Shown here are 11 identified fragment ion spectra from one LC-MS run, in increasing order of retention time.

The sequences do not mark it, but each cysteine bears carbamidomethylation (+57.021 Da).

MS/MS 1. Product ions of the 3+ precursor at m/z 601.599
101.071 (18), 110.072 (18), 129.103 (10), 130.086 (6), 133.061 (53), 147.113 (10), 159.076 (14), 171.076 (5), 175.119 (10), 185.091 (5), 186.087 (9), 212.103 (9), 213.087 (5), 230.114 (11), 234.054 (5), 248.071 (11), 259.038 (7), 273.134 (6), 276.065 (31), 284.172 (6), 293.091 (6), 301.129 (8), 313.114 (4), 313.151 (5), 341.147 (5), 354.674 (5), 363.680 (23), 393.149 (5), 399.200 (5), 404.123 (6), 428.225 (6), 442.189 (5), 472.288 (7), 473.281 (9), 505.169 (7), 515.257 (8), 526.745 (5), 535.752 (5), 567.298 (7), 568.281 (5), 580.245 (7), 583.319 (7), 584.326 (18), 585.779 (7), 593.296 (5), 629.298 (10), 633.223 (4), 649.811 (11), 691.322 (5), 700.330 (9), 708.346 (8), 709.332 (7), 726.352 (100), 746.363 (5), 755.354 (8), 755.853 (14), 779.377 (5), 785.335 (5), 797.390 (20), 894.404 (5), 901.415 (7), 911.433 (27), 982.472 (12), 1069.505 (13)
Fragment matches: 101.071 immonium Q, 110.072 immonium H, 129.103 y1-H2O, 130.086 y1-NH3, 147.113 y1, 159.076 internal TG, 186.087 internal AN, 212.103 internal PN, 230.114 internal QT, 248.071 a2, 276.065 b2, 284.172 y2, 354.674 y7-H2O++, 363.680 y7++, 399.200 y8++, 404.123 b3, 428.225 y4, 505.169 b4, 515.257 y5, 526.745 y11-NH3++, 580.245 internal PNSGSH, 585.779 y12++, 629.298 y6, 649.811 y14++, 691.322 y15-H2O++, 700.330 y15++, 708.346 y7-H2O, 709.332 y7-NH3, 726.352 y7, 755.354 y16-H2O++, 755.853 y16-NH3++, 779.377 y8-H2O, 797.390 y8, 894.404 y9-NH3, 911.433 y9, 982.472 y10, 1069.505 y11
Interpretation: DCQTGATSANAPNSGSHK (0.99)

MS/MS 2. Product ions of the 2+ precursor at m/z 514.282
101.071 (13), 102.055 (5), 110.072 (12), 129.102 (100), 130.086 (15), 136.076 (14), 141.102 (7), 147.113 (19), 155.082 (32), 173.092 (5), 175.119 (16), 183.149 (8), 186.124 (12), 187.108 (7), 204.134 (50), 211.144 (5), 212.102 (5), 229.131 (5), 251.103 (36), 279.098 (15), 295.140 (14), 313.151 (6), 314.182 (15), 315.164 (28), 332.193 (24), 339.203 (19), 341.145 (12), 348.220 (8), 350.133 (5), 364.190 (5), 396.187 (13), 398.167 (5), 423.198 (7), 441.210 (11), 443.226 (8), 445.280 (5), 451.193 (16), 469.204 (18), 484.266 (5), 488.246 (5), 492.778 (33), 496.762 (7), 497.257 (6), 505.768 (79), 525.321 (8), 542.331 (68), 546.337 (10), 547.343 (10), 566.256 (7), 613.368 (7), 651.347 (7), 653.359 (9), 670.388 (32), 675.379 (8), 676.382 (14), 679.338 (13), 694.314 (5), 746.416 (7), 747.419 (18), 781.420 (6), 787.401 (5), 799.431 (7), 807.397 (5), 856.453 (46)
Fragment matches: 101.071 immonium Q, 102.055 immonium E, 129.102 y1-H2O, 130.086 y1-NH3, 147.113 y1, 183.149 internal PI-CO, 186.124 y2-H2O, 187.108 y2-NH3, 204.134 y2, 211.144 internal PI, 212.102 b2-NH3, 229.131 b2, 314.182 y3-H2O, 315.164 y3-NH3, 332.193 y3, 339.203 internal PIQ, 341.145 b3-NH3, 398.167 b4-NH3, 445.280 y4, 469.204 b5-NH3, 505.768 precursor-NH3++, 542.331 y5, 566.256 b6-NH3, 613.368 y6, 653.359 y7-NH3, 670.388 y7, 679.338 b7-NH3, 781.420 y8-H2O, 799.431 y8, 807.397 b8-NH3, 856.453 y9
Interpretation: (+43.01)-KGEGAPIQGK (0.99)

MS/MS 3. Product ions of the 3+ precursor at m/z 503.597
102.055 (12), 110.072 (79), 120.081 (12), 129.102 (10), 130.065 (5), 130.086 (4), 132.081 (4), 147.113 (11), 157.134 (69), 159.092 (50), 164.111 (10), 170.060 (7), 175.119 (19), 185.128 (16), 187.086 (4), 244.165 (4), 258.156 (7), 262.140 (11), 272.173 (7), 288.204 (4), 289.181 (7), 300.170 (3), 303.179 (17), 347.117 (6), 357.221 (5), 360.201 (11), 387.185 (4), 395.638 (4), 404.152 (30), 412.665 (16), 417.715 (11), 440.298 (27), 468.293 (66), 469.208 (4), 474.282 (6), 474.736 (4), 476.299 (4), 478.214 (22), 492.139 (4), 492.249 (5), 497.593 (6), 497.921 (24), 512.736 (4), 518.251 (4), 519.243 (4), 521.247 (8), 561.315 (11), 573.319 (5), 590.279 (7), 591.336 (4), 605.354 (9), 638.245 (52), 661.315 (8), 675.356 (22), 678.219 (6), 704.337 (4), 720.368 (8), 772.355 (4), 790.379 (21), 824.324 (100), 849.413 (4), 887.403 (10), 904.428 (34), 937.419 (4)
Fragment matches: 110.072 immonium H, 159.092 immonium W, 175.119 y1, 258.156 b2, 288.204 y2, 300.170 internal WI, 303.179 b5++, 360.201 b6++, 387.185 y6-NH3++, 417.715 b7++, 440.298 a4, 468.293 b4, 474.282 y3, 474.736 b8++, 497.593 precursor-H2O+++, 497.921 precursor-NH3+++, 512.736 y8-NH3++, 518.251 b9++, 521.247 y8++, 561.315 y4, 605.354 b5, 675.356 y5, 790.379 y6, 887.403 y7-NH3, 904.428 y7
Interpretation: RTPLHNDNSWIR (0.99)

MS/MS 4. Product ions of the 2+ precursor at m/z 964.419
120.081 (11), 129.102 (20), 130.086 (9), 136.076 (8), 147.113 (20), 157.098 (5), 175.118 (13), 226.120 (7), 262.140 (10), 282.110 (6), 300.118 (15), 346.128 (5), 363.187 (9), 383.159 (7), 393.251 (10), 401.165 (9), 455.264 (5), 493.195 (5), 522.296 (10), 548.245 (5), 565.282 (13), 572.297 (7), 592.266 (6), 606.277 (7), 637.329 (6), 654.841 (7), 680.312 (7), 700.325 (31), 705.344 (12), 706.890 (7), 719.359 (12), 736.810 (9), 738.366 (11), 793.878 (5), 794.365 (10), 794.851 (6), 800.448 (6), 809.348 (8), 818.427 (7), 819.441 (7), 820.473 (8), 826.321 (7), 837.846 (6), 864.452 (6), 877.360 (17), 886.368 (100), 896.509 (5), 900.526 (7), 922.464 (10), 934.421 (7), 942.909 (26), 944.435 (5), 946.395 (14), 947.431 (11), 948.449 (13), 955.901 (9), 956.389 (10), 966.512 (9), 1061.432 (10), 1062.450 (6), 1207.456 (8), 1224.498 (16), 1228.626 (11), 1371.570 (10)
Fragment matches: 120.081 immonium F, 129.102 a1, 130.086 y1-NH3, 136.076 immonium Y, 147.113 y1, 157.098 b1, 262.140 y2, 282.110 internal PSD-H2O, 300.118 internal PSD, 363.187 y3, 401.165 internal PSDT, 565.282 y5, 680.312 y6, 736.810 y12++, 809.348 y7, 837.846 y14++, 877.360 y15-H2O++, 886.368 y15++, 955.901 precursor-NH3++, 1061.432 y9, 1207.456 y10-NH3, 1224.498 y10, 1371.570 y11
Interpretation: (+43.01)-IPSDTFYDHEDTTTDK (0.99)

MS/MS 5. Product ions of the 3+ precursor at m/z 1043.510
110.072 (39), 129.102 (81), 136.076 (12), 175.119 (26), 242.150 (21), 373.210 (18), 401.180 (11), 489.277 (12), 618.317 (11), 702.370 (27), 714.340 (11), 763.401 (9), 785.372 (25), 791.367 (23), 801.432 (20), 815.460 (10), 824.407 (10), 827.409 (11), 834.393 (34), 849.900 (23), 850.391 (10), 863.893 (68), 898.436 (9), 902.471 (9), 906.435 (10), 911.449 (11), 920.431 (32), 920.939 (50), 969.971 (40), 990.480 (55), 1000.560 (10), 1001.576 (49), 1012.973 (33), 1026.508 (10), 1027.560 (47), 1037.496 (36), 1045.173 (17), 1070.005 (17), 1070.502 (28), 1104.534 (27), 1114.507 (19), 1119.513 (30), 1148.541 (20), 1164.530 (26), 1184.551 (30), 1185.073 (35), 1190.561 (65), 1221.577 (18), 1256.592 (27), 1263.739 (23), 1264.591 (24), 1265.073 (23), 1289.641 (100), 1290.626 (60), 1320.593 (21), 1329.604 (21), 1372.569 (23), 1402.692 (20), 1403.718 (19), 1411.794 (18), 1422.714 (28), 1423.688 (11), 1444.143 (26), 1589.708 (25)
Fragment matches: 110.072 immonium H, 175.119 y1, 489.277 y4, 618.317 y5, 801.432 b7, 827.409 y15++, 834.393 y7, 863.893 b16++, 902.471 b8, 911.449 b17-H2O++, 920.431 b17++, 920.939 b17++ M+1, 969.971 b18++, 990.480 y9, 1012.973 y19++, 1037.496 precursor-H2O+++, 1070.005 b20++, 1070.502 y20++, 1104.534 b10, 1119.513 y10, 1164.530 y22++, 1190.561 y11, 1264.591 y24++, 1289.641 y12, 1320.593 b25++, 1402.692 y13, 1444.143 y27++, 1589.708 b15
Interpretation: KLTEESLTSDAANDNHIVAEGVSEESLNR (0.99)

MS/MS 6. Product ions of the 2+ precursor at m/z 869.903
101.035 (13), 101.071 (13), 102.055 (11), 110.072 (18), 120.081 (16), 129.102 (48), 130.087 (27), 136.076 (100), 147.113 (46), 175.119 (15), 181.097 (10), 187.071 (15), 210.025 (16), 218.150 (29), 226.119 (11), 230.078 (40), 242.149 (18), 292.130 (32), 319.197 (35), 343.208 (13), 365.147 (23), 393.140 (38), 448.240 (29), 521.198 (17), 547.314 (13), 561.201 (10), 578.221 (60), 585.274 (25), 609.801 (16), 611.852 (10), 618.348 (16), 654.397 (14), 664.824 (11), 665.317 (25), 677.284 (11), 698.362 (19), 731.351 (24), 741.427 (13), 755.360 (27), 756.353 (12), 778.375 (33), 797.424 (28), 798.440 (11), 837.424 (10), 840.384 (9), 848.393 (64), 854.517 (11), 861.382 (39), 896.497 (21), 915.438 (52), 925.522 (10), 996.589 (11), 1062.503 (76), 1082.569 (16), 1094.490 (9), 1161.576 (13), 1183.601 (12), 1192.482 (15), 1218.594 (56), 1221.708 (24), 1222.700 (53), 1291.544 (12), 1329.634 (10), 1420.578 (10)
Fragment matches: 101.035 b1, 101.071 immonium Q, 102.055 immonium E, 110.072 immonium H, 120.081 immonium F, 129.102 y1-H2O, 130.087 y1-NH3, 136.076 immonium Y, 147.113 y1, 218.150 y2, 230.078 b2, 292.130 internal YQ, 319.197 y3, 365.147 a3, 393.140 b3, 448.240 y4, 521.198 b4, 547.314 y5, 561.201 b5-NH3, 578.221 b5, 609.801 y11++, 618.348 y6, 664.824 y12-H2O++, 665.317 y12-NH3++, 677.284 b6, 755.360 y13++, 778.375 y7, 861.382 precursor-NH3++, 915.438 y8, 1062.503 y9, 1161.576 y10, 1192.482 b10, 1218.594 y11, 1291.544 b11, 1329.634 y12-NH3
Interpretation: (+43.01)-GEYQGVFHCAVETAK (0.99)

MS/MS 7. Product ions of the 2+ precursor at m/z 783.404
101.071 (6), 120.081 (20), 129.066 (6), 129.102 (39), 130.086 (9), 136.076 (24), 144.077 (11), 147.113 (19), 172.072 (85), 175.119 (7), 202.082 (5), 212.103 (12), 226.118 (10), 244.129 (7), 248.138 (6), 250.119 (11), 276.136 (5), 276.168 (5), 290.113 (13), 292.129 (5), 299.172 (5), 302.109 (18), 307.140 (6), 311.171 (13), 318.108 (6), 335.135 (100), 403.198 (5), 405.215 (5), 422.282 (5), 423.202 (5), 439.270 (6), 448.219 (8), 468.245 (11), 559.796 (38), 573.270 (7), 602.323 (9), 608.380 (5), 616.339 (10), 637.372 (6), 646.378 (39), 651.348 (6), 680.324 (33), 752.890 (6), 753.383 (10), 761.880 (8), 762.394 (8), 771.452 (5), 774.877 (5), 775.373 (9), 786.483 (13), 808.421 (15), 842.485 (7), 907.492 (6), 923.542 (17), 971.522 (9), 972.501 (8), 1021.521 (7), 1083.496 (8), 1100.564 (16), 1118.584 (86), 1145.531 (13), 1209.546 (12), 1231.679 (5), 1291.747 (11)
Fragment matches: 101.071 immonium Q, 120.081 immonium F, 129.102 y1-H2O, 130.086 y1-NH3, 136.076 immonium Y, 144.077 a1, 147.113 y1, 172.072 b1, 212.103 internal PN, 276.168 y2-H2O, 307.140 a2, 311.171 internal PNV, 318.108 b2-NH3, 335.135 b2, 448.219 b3, 468.245 y4, 559.796 y10++, 616.339 y11++, 651.348 internal PNVKPD, 680.324 y6, 808.421 y7, 907.492 y8, 1100.564 y10-H2O, 1118.584 y10, 1231.679 y11
Interpretation: (+43.01)-QYLPNVKPDSSFK (0.99)

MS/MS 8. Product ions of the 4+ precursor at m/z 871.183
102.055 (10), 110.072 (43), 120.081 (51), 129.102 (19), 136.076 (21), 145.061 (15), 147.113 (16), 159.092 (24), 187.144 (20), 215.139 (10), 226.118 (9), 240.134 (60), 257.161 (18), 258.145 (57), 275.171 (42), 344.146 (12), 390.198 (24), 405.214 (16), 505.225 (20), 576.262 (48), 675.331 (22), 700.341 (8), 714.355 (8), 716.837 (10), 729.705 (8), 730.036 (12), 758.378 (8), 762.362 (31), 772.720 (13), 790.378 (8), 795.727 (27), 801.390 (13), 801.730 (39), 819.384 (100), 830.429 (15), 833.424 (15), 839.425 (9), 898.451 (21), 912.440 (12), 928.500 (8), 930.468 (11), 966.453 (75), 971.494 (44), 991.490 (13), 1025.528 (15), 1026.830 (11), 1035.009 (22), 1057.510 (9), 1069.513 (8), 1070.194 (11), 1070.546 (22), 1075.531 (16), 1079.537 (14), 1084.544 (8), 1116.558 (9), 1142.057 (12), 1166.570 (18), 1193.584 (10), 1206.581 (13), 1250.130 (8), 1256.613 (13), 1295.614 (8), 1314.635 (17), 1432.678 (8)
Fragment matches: 102.055 immonium E, 110.072 immonium H, 120.081 immonium F, 129.102 y1-H2O, 145.061 b1, 147.113 y1, 159.092 immonium W, 240.134 b2-H2O, 257.161 y2-H2O, 258.145 b2, 275.171 y2, 344.146 internal VED, 390.198 y3, 405.214 b3, 505.225 y4, 576.262 y5, 675.331 y6, 700.341 b6, 716.837 y13++, 729.705 b19+++, 730.036 b19+++ M+1, 762.362 y7, 772.720 b20+++, 801.390 b7, 801.730 b21+++, 819.384 y8, 839.425 b22+++, 898.451 y16++, 912.440 b16++, 966.453 y9, 971.494 b9, 991.490 y17++, 1025.528 b18++, 1035.009 y18++, 1075.531 y29+++, 1079.537 y10, 1084.544 y19++, 1142.057 y20++, 1166.570 y11, 1206.581 y21++, 1295.614 y12, 1314.635 b12, 1432.678 y13
Interpretation: (+43.01)-TIFTGHTAVVEDVSWHLLHESLFGSVADDQK (0.99)

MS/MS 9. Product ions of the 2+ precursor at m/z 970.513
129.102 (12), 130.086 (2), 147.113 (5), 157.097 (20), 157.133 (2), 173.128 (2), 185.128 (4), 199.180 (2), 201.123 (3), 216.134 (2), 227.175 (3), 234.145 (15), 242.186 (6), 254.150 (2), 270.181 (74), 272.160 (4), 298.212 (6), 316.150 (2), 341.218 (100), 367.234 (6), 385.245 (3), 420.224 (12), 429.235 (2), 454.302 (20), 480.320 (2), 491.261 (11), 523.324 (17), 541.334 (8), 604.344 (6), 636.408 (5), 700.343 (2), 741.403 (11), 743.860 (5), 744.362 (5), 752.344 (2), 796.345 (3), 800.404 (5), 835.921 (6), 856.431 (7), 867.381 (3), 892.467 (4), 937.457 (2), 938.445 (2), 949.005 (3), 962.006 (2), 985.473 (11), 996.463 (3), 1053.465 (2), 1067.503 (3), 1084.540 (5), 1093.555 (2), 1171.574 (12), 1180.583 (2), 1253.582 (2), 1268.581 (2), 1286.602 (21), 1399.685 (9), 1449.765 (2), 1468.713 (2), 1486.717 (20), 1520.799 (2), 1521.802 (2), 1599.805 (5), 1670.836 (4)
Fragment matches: 129.102 a1, 130.086 y1-NH3, 147.113 y1, 157.097 b1, 157.133 internal IA-CO, 173.128 internal LS-CO, 185.128 internal IA, 201.123 internal LS, 216.134 y2-H2O, 234.145 y2, 242.186 a2, 254.150 internal ALS-H2O, 270.181 b2, 272.160 internal ALS, 298.212 internal IAL, 316.150 internal SID, 341.218 b3, 385.245 internal IALS, 420.224 y3, 429.235 internal LSID, 454.302 b4, 491.261 y4, 523.324 b5-H2O, 541.334 b5, 604.344 y5, 636.408 b6-H2O, 700.343 y12++, 741.403 y6, 743.860 y13++, 744.362 y13++ M+1, 800.404 y14++, 835.921 y15++, 856.431 y7, 892.467 y16++, 985.473 y8, 1084.540 y9, 1171.574 y10, 1268.581 y11-H2O, 1286.602 y11, 1399.685 y12, 1449.765 b13, 1468.713 y13-H2O, 1486.717 y13, 1520.799 b14, 1521.802 b14 M+1, 1599.805 y14, 1670.836 y15
Interpretation: (+43.01)-LIALSIDSVEDHLAWSK (0.99)

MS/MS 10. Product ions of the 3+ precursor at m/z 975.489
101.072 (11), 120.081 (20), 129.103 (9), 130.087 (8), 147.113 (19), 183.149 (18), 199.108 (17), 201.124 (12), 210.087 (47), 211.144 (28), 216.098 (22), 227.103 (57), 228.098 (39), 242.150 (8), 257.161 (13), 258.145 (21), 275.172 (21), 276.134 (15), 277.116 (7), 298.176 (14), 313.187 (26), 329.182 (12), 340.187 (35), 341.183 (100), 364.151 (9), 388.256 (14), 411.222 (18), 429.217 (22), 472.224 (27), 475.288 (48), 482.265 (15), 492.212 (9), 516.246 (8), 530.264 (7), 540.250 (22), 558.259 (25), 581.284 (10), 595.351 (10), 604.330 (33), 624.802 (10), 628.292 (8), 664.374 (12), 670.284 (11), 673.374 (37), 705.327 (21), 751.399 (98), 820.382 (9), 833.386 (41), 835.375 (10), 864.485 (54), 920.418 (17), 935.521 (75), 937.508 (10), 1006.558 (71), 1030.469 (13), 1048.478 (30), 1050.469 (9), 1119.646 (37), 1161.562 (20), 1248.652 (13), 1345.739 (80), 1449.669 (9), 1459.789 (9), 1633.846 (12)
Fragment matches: 101.072 immonium Q, 120.081 immonium F, 129.103 y1-H2O, 130.087 y1-NH3, 147.113 y1, 183.149 internal PL-CO, 199.108 internal PE-CO, 201.124 internal IS, 210.087 b2-H2O, 211.144 internal PL, 216.098 internal QS, 227.103 internal PE, 228.098 b2, 242.150 internal QI, 257.161 y2-H2O, 258.145 y2-NH3, 275.172 y2, 276.134 internal FQ, 313.187 a3, 329.182 internal SQI, 340.187 internal PEL, 341.183 b3, 364.151 internal SEF, 388.256 y3, 411.222 internal PELA, 429.217 internal PLMS, 472.224 b4, 475.288 y4, 482.265 internal PELAA, 492.212 internal SEFQ, 558.259 internal PLMSE, 604.330 y5, 664.374 y12-H2O++, 670.284 b6-H2O, 673.374 y12++, 705.327 internal PLMSEF, 751.399 y6, 835.375 b7, 864.485 y7, 935.521 y8, 1006.558 y9, 1119.646 y10, 1345.739 y12, 1459.789 y13, 1633.846 y15
Interpretation: (+43.01)-SPLMSEFQSQISSNPELAAIFESIQK (0.99)

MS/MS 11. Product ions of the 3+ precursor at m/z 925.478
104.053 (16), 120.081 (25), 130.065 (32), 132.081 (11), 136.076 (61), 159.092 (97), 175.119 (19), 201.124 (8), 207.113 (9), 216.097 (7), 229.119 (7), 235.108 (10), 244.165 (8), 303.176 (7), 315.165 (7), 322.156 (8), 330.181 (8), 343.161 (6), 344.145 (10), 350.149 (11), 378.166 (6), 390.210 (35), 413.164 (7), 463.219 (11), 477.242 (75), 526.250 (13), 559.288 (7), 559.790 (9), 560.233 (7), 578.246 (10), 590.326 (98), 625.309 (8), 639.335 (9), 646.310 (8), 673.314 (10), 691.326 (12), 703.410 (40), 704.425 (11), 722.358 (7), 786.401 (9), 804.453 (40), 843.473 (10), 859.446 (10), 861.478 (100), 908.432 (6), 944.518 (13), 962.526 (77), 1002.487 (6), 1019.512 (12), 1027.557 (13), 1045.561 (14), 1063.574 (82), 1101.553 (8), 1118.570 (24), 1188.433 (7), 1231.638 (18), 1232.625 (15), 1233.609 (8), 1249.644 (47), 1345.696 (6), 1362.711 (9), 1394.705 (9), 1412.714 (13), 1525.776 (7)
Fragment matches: 104.053 immonium M, 120.081 immonium F, 136.076 immonium Y, 159.092 immonium W, 175.119 y1, 201.124 internal SL, 207.113 a2, 216.097 internal TN, 229.119 internal LD, 235.108 b2, 303.176 y2, 315.165 internal TNV, 322.156 internal YW-CO, 330.181 b3-H2O, 344.145 internal LDD, 350.149 internal YW, 390.210 y3, 463.219 b4, 477.242 y4, 560.233 b5-H2O, 578.246 b5, 590.326 y5, 673.314 b6-H2O, 691.326 b6, 703.410 y6, 786.401 b7-H2O, 804.453 y7, 843.473 y8-H2O, 861.478 y8, 944.518 y9-H2O, 962.526 y9, 1002.487 b9-NH3, 1019.512 b9, 1045.561 y10-H2O, 1063.574 y10, 1101.553 b10-NH3, 1118.570 b10, 1231.638 y11-H2O, 1232.625 y11-NH3, 1249.644 y11, 1362.711 b12, 1394.705 y12-H2O, 1412.714 y12, 1525.776 b13
Interpretation: FSLDDLLTNVMLYWTTGTIISSQR (0.99)

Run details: Sample species: Homo sapiens. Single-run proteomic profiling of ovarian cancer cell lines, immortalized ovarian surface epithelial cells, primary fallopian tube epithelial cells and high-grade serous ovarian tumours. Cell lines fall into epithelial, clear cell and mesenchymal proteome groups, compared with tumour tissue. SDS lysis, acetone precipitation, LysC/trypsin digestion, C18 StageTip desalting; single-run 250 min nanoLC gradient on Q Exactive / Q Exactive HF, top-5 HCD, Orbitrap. Experimental condition: material: cell line; strain: SNU119. Protease used: trypsin. Precursor fragmentation: HCD.